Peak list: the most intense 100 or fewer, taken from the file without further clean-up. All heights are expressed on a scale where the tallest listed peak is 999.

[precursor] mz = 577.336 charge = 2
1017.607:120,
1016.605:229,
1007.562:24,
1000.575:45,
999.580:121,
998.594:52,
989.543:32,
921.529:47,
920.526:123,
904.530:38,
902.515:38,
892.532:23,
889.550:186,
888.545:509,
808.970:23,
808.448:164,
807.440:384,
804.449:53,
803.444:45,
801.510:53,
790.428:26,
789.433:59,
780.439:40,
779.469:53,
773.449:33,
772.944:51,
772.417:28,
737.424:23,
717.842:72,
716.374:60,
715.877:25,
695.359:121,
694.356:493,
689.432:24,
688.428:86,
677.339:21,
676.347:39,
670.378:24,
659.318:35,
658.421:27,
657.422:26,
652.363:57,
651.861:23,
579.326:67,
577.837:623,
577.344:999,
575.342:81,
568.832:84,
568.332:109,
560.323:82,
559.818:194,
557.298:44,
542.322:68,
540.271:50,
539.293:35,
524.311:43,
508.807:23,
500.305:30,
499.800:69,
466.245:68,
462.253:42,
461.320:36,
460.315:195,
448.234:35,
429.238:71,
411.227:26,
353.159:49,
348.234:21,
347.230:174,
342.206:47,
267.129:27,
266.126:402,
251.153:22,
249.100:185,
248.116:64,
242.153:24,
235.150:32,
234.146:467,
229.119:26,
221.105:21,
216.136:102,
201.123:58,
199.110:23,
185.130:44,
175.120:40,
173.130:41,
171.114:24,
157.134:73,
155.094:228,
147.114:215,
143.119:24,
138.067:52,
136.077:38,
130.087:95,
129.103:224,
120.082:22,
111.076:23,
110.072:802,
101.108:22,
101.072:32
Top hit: HQSILDILSK
Conf.: 0.99
Mods: none
Monoisotopic mass: 1152.6503 Da
Intensity explained: 66%
From protein: NTP pyrophosphohydrolase MazG, putative catalytic core (DEACI_0694, A0A8S0Y1X0)
Species: Acididesulfobacillus acetoxydans
Precursor neutral mass: 1152.657 Da
Explained peaks:
101.072,Imm-Q
101.108,Imm-K
110.072,Imm-H
111.076,Imm-H isotope
129.103,y1-H2O
130.087,y1-NH3
147.114,y1
173.130,int(SI-CO)
201.123,int(SI)
216.136,y2-H2O
229.119,int(LD)
234.146,y2
235.150,y2 isotope
248.116,b2-H2O
249.100,b2-NH3
266.126,b2
267.129,b2 isotope
342.206,int(ILD)
347.230,y3
348.234,y3 isotope
353.159,b3
429.238,int(SILD)
448.234,b4-H2O
460.315,y4
461.320,y4 isotope
466.245,b4
499.800,y9-H2O^2+
500.305,y9-H2O^2+ isotope
508.807,y9^2+
568.332,precursor-H2O^2+
568.832,precursor-H2O^2+ isotope
575.342,y5
579.326,b5
676.347,b6-H2O
688.428,y6
689.432,y6 isotope
694.356,b6
695.359,b6 isotope
789.433,b7-H2O
801.510,y7
807.440,b7
808.448,b7 isotope
888.545,y8
889.550,y8 isotope
892.532,a8
902.515,b8-H2O
920.526,b8
921.529,b8 isotope
989.543,b9-H2O
998.594,y9-H2O
999.580,y9-NH3
1000.575,y9-NH3 isotope
1007.562,b9
1016.605,y9
1017.607,y9 isotope

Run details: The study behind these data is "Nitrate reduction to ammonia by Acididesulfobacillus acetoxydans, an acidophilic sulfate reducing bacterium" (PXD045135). The material is from Acididesulfobacillus acetoxydans. Recorded for this sample: strain: DSM 29876; material: cells; medium: anoxic basal medium with glycerol and yeast extract; time: mid-exponential phase; treatment: nitrate as electron acceptor (20 mM nitrate). Proteins were cut into peptides with trypsin. The peptide ions were fragmented by HCD; the mass spectrometer was Orbitrap Exploris 480.